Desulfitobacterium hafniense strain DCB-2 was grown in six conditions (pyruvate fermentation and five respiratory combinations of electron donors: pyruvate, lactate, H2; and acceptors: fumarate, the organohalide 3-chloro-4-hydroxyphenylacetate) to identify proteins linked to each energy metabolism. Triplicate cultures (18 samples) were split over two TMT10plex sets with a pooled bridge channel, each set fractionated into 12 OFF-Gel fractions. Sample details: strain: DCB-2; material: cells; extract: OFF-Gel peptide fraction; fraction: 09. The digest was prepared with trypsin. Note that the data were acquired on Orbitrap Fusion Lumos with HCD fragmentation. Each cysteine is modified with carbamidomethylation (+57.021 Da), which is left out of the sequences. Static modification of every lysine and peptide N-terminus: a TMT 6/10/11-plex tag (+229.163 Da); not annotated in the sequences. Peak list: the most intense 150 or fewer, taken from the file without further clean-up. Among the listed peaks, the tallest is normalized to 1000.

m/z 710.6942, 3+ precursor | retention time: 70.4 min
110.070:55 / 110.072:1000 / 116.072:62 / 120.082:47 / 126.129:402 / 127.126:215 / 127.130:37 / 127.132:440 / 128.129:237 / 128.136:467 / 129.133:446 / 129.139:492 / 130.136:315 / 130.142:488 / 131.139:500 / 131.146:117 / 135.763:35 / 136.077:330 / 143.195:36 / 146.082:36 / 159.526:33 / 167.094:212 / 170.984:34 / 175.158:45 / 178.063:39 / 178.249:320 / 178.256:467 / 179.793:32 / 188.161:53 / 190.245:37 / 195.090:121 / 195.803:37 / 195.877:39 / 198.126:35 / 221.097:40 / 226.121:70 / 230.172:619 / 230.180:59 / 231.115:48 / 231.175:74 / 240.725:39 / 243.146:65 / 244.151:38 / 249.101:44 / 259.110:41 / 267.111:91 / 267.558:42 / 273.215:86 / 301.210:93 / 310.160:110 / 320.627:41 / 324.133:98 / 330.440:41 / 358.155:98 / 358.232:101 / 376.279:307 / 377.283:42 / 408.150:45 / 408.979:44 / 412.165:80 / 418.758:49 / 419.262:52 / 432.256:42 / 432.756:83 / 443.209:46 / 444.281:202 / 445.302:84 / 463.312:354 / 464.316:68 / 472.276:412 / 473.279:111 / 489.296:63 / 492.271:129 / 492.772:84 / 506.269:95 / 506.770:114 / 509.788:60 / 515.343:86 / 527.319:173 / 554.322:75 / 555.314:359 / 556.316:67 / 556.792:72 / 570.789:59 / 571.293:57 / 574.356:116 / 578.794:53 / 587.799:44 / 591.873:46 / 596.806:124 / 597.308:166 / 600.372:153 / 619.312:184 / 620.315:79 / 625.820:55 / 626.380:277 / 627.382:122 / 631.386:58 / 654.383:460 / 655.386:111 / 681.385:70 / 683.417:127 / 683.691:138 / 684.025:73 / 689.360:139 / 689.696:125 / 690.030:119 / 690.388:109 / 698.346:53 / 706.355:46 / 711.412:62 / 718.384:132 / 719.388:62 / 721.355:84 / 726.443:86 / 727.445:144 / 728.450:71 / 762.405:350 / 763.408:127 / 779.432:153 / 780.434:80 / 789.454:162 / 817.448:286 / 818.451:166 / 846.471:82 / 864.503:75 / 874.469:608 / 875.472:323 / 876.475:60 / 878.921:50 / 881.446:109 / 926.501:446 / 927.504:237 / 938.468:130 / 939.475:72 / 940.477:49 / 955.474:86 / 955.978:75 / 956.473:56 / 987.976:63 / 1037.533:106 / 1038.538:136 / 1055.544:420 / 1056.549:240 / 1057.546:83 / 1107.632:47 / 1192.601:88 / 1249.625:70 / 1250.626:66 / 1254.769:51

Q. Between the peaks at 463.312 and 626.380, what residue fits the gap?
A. The match is tyrosine (Y): gap 163.068, residue mass 163.063.

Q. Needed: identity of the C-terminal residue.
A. Lysine [K].

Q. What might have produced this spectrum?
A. AGNM[Oxidation]VYGHEFH[Oxidation]YSK
Chance of being right: 90%

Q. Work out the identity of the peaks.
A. imm. H at 110.072; imm. F at 120.082; reporter ion at 126.129; reporter ion at 127.126; reporter ion at 127.130; reporter ion at 127.132; reporter ion at 128.129; reporter ion at 128.136; reporter ion at 129.133; reporter ion at 129.139; reporter ion at 130.136; reporter ion at 130.142; reporter ion at 131.139; reporter ion at 131.146; imm. Y at 136.077; int GH-CO at 167.094; int GH at 195.090; cleaved tag at 230.172; cleaved tag isotope at 231.175; int HE-H2O at 249.101; int HE at 267.111; a(1) at 273.215; b(1) at 301.210; int GHE at 324.133; int YGH at 358.155; b(2) at 358.232; y(1) at 376.279; y(1) isotope at 377.283; a(3) at 444.281; y(2)-H2O at 445.302; y(2) at 463.312; y(2) isotope at 464.316; b(3) at 472.276; b(3) isotope at 473.279; b(4)-CH4SO at 555.314; b(4)-CH4SO isotope at 556.316; y(7)-H2O++ at 587.799; y(7)++ at 596.806; y(7)++ isotope at 597.308; b(4) at 619.312; b(4) isotope at 620.315; y(3) at 626.380; y(3) isotope at 627.382; b(5)-CH4SO at 654.383; b(5)-CH4SO isotope at 655.386; p-CH4SO+++ at 689.360; p-CH4SO+++ isotope at 689.696; p-CH4SO+++ 2nd isotope at 690.030; a(5) at 690.388; b(5) at 718.384; b(5) isotope at 719.388; y(4)-NH3 at 762.405; y(4)-NH3 isotope at 763.408; y(4) at 779.432; y(4) isotope at 780.434; b(6)-CH4SO at 817.448; b(6)-CH4SO isotope at 818.451; b(7)-CH4SO at 874.469; b(7)-CH4SO isotope at 875.472; b(7)-CH4SO 2nd isotope at 876.475; b(6) at 881.446; y(5) at 926.501; y(5) isotope at 927.504; b(7) at 938.468; b(7) isotope at 939.475; b(7) 2nd isotope at 940.477; y(6)-H2O at 1037.533; y(6)-H2O isotope at 1038.538; y(6) at 1055.544; y(6) isotope at 1056.549; y(6) 2nd isotope at 1057.546; y(7) at 1192.601; y(8) at 1249.625; y(8) isotope at 1250.626

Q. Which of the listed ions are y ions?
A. y1, y2, y3, y4, y5, y6, y7 and y8.

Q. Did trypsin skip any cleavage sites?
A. Zero missed sites.